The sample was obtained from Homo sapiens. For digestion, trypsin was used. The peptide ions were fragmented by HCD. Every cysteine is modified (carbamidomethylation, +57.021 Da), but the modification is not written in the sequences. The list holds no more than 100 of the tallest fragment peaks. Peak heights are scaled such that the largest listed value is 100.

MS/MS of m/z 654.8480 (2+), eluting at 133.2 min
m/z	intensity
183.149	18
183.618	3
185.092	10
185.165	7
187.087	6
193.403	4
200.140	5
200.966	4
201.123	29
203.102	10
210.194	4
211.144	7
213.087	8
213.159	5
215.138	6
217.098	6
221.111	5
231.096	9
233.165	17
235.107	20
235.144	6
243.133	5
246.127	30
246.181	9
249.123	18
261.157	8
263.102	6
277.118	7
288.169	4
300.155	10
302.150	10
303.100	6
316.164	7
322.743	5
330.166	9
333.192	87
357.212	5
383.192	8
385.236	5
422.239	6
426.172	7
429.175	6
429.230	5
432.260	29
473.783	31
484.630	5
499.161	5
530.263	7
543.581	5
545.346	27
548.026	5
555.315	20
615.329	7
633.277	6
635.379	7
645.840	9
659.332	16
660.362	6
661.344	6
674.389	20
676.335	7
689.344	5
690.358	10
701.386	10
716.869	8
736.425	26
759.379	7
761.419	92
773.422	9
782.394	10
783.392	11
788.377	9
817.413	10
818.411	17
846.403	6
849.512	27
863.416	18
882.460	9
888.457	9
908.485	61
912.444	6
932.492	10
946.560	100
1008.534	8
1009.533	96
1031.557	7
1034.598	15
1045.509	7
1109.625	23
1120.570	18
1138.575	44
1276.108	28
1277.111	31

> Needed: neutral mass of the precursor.
Applying (m/z − 1.00728) × 2 yields 1307.681 Da.

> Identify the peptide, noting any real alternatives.
#1 GLETFSQ[+0.9840]LVWK: very high

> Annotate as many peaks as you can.
y8 1009.533; y6 761.419; y2 333.192; y7 908.485; y9 1138.575; y3 432.260; y4 545.346; y5 674.389; y9-H2O 1120.570; b3 300.155; internal SQ[+0.9840]L 330.166; precursor-H2O++ 645.840; b4-H2O 383.192; b5-H2O 530.263; y2-NH3 316.164

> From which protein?
Beta-hexosaminidase subunit alpha (HEXA, P06865), residues 138 to 148.

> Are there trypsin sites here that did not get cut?
Missed sites: 0.

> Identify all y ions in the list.
y2, y3, y4, y5, y6, y7, y8 and y9.

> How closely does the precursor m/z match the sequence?
Compared with the calculated m/z (654.8454), the error amounts to +4.0 ppm.